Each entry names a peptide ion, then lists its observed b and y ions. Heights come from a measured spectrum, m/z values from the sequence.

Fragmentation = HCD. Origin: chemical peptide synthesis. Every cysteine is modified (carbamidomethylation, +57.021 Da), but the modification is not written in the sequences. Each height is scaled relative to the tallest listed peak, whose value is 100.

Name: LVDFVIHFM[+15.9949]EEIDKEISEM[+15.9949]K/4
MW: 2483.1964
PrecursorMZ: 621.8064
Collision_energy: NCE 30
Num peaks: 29
147.113 8 y1
213.160 26 b2
294.148 13 y2
328.187 3 b3
440.726 7 y7++
475.255 5 b4
498.239 5 y8++
510.223 8 y4
554.781 5 y9++
599.939 12 y14+++
619.303 2 y10++
623.307 6 y5
624.310 2 b10++
637.634 15 y15+++
670.657 13 y16+++
719.680 18 y17+++
731.026 7 b18+++
752.349 22 y6
757.342 2 y12++
758.022 100 y18+++
791.045 24 y19+++
830.876 15 y13++
899.405 35 y14++
931.456 3 b15++
955.947 22 y15++
995.471 7 y8
1005.482 10 y16++
1079.016 2 y17++
1136.529 3 y18++

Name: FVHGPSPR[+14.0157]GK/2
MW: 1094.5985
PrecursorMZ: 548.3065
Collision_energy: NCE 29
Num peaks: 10
247.144 1 b2
356.709 2 y7++
384.203 24 b3
425.238 100 y8++
441.224 7 b4
471.304 1 y4
474.772 8 y9++
655.389 23 y6
712.410 43 y7
849.469 9 y8

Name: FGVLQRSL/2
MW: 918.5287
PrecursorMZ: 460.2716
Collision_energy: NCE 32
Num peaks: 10
132.102 1 y1
205.097 35 b2
219.134 2 y2
304.166 12 b3
308.692 2 y5++
375.235 11 y3
503.294 57 y4
616.378 100 y5
715.446 32 y6
772.468 85 y7

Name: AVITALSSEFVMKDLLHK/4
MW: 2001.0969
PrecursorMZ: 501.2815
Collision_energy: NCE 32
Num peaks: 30
147.113 15 y1
171.113 47 b2
255.674 2 y4++
284.172 27 y2
284.197 5 b3
313.187 2 y5++
385.245 12 b4
397.256 7 y3
442.755 6 y7++
449.576 2 y11+++
456.282 21 b5
478.587 3 y12+++
492.289 9 y8++
510.340 12 y4
565.823 32 y9++
569.366 5 b6
625.367 15 y5
630.344 21 y10++
673.860 45 y11++
717.376 100 y12++
753.462 18 y6
773.919 31 y13++
809.437 37 y14++
859.974 24 b16++
884.502 26 y7
983.571 12 y8
1130.639 9 y9
1259.682 2 y10
1346.714 1 y11
1433.746 2 y12

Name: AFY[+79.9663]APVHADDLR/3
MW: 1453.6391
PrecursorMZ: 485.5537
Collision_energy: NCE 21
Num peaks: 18
175.119 1 y1
219.113 13 b2
288.203 23 y2
363.680 5 y6++
433.683 5 b7++
461.741 9 y8++
462.142 5 b3
469.202 1 b8++
497.259 12 y9++
518.257 1 y4
533.180 3 b4
584.229 20 b10++
589.294 9 y5
618.774 100 y10++
630.232 1 b5
692.308 22 y11++
726.353 1 y6
729.301 3 b6

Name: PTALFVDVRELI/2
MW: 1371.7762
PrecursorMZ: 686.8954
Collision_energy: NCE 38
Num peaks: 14
132.102 3 y1
199.108 26 b2
245.186 4 y2
270.145 52 b3
383.229 13 b4
530.330 7 y4
629.398 100 y5
744.425 19 y6
843.493 23 y7
990.562 51 y8
1103.646 21 y9
1128.605 1 b10
1174.683 29 y10
1275.731 19 y11

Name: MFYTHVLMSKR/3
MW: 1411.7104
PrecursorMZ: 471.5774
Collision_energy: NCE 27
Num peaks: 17
175.119 7 y1
279.116 11 b2
317.689 1 y5++
340.647 2 b5++
367.223 2 y6++
390.181 2 b6++
390.246 6 y3
435.753 34 y7++
486.276 28 y8++
521.286 15 y4
567.808 89 y9++
634.370 30 y5
641.342 100 y10++
733.439 14 y6
779.354 1 b6
870.498 5 y7
971.545 4 y8

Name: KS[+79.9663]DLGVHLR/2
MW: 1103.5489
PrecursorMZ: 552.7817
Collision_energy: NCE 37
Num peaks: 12
175.119 38 y1
288.203 14 y2
291.180 4 y5++
296.101 3 b2
347.722 6 y6++
411.128 3 b3
425.262 29 y3
524.330 11 y4
581.352 67 y5
694.436 100 y6
809.463 81 y7
976.461 3 y8

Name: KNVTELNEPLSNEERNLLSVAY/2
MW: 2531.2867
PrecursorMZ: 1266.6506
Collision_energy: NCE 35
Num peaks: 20
182.081 17 y1
243.145 44 b2
253.118 27 y2
342.214 81 b3
443.261 38 b4
572.304 71 b5
685.388 88 b6
799.431 39 b7
928.473 100 b8
935.531 35 y8
991.003 55 b17++
1025.526 18 b9
1047.545 42 b18++
1064.573 42 y9
1091.061 45 b19++
1138.610 22 b10
1140.595 20 b20++
1176.114 22 b21++
1193.616 23 y10
1604.828 48 y14

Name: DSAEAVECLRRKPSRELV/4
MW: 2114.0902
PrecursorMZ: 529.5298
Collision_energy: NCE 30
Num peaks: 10
118.086 3 y1
203.066 12 b2
274.103 1 b3
471.942 3 y11+++
514.956 5 y12+++
547.979 16 y13+++
571.658 55 y14+++
614.672 78 y15+++
638.351 100 y16+++
667.362 10 y17+++

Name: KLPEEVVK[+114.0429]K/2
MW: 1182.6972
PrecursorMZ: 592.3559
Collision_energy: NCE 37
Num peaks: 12
147.113 8 y1
242.186 15 b2
389.251 63 y2
471.766 71 y7++
488.319 37 y3
528.308 2 y8++
587.388 21 y4
716.430 40 y5
795.461 2 b7
845.473 34 y6
942.525 100 y7
1055.609 8 y8

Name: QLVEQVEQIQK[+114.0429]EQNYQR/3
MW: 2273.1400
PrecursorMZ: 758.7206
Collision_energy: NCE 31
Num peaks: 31
175.119 32 y1
242.150 61 b2
303.178 31 y2
341.218 25 b3
466.241 36 y3
470.261 16 b4
540.265 29 y7++
580.284 67 y4
598.320 13 b5
604.294 16 y8++
660.836 19 y9++
697.388 6 b6
708.342 74 y5
724.866 8 y10++
789.387 19 y11++
826.430 11 b7
837.385 100 y6
838.921 16 y12++
902.950 6 y13++
954.489 6 b8
967.472 12 y14++
1017.006 12 y15++
1067.573 2 b9
1073.548 2 y16++
1079.523 61 y7
1195.632 2 b10
1207.581 57 y8
1320.666 20 y9
1448.724 10 y10
1577.767 7 y11
1676.835 2 y12

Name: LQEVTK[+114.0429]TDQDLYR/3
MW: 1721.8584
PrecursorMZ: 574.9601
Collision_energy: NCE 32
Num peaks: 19
175.119 19 y1
242.150 54 b2
338.182 25 y2
371.193 19 b3
451.266 38 y3
470.261 4 b4
566.293 41 y4
571.309 2 b5
576.786 23 y8++
627.310 38 y9++
676.844 6 y10++
694.352 50 y5
741.365 3 y11++
805.394 2 y12++
809.379 50 y6
910.427 100 y7
1152.564 13 y8
1253.612 14 y9
1352.680 2 y10

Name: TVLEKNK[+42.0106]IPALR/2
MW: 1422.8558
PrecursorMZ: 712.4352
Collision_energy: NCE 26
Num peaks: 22
175.119 14 y1
201.123 31 b2
288.203 2 y2
314.207 17 b3
359.240 3 y3
443.250 17 b4
456.293 82 y4
491.314 28 y8++
555.835 25 y9++
569.377 22 y5
571.345 6 b5
612.377 100 y10++
661.911 8 y11++
685.388 8 b6
739.482 21 y6
853.525 70 y7
855.493 13 b7
968.578 36 b8
981.620 32 y8
1110.663 23 y9
1223.747 19 y10
1249.751 6 b11